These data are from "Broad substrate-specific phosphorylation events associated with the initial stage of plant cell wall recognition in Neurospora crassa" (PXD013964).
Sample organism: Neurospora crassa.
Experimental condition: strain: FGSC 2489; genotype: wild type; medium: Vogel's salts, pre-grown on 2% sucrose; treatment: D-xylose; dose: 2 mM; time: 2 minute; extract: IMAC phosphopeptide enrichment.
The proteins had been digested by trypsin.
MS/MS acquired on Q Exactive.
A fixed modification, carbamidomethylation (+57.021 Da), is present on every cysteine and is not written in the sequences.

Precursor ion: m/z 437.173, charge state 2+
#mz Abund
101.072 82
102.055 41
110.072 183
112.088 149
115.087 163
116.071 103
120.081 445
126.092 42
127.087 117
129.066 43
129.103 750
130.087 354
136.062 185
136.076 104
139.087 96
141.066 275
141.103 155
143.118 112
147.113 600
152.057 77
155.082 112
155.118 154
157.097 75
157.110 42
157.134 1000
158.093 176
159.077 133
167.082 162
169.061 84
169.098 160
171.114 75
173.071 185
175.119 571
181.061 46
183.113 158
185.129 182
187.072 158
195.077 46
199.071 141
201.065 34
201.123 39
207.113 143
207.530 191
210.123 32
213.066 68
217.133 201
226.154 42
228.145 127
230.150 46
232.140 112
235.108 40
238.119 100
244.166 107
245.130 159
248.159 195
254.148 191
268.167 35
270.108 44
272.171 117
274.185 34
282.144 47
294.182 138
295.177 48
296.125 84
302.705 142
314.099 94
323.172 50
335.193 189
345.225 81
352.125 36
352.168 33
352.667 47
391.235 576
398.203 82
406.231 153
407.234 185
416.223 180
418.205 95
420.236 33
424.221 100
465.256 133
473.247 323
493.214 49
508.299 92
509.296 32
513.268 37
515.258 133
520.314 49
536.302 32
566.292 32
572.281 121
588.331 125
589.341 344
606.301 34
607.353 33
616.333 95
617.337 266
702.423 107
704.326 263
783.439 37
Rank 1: ADT(+79.97)DPFK [99%]
Modifications: phosphorylation on T3
Theoretical neutral mass: 872.3317 Da
Explained intensity: 25%
Backbone bonds with an ion: 4 of 6
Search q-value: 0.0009
From protein: COPII coat assembly protein sec16 (sec16, Q9HEC9)
Taxon: Neurospora crassa
Observed mass: 872.331 Da
Stretches of unproven order: A1-D2, T3-D4
What each peak is: 120.081 imm. F | 129.103 y(1)-H2O | 130.087 y(1)-NH3 | 147.113 y(1) | 159.077 a(2) | 169.061 b(2)-H2O | 187.072 b(2) | 270.108 b(3)-H3PO4 | 294.182 y(2) | 352.667 y(6)-H3PO4++ | 391.235 y(3) | 704.326 y(6)-H3PO4